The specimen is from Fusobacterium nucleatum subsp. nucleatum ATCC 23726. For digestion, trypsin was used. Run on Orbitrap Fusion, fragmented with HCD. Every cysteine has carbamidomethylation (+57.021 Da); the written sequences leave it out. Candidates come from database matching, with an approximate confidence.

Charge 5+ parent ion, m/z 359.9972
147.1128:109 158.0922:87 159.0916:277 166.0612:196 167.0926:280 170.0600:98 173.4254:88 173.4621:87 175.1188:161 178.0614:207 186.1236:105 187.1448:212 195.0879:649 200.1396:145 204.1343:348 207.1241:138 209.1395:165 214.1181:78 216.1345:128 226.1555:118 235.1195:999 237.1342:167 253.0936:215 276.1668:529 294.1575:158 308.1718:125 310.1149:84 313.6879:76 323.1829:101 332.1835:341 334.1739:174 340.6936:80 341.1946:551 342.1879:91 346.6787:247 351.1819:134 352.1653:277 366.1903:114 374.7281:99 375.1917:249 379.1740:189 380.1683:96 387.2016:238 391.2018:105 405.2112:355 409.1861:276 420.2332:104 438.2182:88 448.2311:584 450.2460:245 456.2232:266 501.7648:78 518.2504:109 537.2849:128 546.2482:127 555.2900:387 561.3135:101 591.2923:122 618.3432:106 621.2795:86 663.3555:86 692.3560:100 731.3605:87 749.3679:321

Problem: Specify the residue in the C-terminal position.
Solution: It is lysine (K).

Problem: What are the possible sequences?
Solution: {"SKPHVNIGTIGHVDHGK": "confident"}

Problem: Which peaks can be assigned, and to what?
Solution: 147.1128 is y1, 186.1236 is y2-H2O, 204.1343 is y2, 216.1345 is b2, 294.1575 is int GHV, 308.1718 is int IGH, 310.1149 is int DHG, 323.1829 is b6-H2O²⁺, 332.1835 is b6²⁺, 341.1946 is y3, 346.6787 is y6²⁺, 352.1653 is int HVD, 375.1917 is y7²⁺, 409.1861 is int GHVD, 438.2182 is y4-H2O, 448.2311 is int PHVN, 450.2460 is b4, 456.2232 is y4, 501.7648 is y10-H2O²⁺, 537.2849 is y5-H2O, 555.2900 is y5, 561.3135 is int PHVNI, 663.3555 is b6, 692.3560 is y6, 731.3605 is y7-H2O, 749.3679 is y7

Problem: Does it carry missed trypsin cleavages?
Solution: Count: 0.

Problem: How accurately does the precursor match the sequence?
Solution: The calculated m/z equals 359.9971; accordingly, the error equals +0.4 ppm.

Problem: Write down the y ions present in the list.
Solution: y1, y2, y3, y4, y5, y6 and y7.

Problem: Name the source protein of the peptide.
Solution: Elongation factor Tu (tuf, Q8R603), residues 9 to 25.